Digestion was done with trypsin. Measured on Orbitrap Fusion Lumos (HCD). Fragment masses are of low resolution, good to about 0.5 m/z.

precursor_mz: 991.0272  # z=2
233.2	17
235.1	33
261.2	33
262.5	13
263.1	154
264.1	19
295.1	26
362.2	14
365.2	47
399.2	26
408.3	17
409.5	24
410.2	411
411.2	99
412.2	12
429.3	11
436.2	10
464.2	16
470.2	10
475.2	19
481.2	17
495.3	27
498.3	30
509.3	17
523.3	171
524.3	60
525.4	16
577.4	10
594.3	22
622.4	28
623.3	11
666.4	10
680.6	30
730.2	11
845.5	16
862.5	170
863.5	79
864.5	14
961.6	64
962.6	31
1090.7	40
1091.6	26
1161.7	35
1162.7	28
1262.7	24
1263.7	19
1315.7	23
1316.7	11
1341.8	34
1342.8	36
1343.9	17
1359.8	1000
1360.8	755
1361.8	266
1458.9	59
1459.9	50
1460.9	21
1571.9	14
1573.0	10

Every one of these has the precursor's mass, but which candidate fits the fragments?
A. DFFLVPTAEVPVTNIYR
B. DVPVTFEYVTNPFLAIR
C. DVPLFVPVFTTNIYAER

A, peptide DFFLVPTAEVPVTNIYR.

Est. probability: 99%
Interpreted peaks:
235.1 → a2
263.1 → b2
410.2 → b3
411.2 → b3+i
495.3 → a4
523.3 → b4
524.3 → b4+i
594.3 → a5
622.4 → b5
623.3 → b5+i
666.4 → y5
680.6 → y12^2
862.5 → y7
961.6 → y8
962.6 → y8+i
1090.7 → y9
1161.7 → y10
1162.7 → y10+i
1262.7 → y11
1263.7 → y11+i
1315.7 → b12
1316.7 → b12+i
1341.8 → y12-18
1342.8 → y12-17
1343.9 → y12-17+i
1359.8 → y12
1360.8 → y12+i
1458.9 → y13
1459.9 → y13+i